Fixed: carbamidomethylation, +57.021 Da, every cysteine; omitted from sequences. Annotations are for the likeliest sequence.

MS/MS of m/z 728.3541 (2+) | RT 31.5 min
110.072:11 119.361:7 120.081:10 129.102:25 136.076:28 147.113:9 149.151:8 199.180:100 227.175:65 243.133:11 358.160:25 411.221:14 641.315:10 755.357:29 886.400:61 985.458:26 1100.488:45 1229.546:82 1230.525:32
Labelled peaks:
y(1) +K: 147.11
y(3) +TY: 411.22
y(5) +TE: 641.32
y(6) +N: 755.36
y(7) +M: 886.40
y(8) +V: 985.46
y(9) +D: 1100.49
y(10) +E: 1229.55
b(2) +IL: 227.18
y(1)-H2O: 129.10
a(2): 199.18
int(LE): 243.13
int(LED): 358.16
imm Y: 136.08
Sequence: ILEDVMNTETYK
Match confidence: 0.99
PTMs: none
Explained intensity: 89%
Backbone bonds with an ion: 8 of 11
Precursor neutral mass: 1454.694 Da

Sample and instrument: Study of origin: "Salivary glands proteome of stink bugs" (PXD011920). The digest was prepared with trypsin. Source instrument: Q Exactive Plus.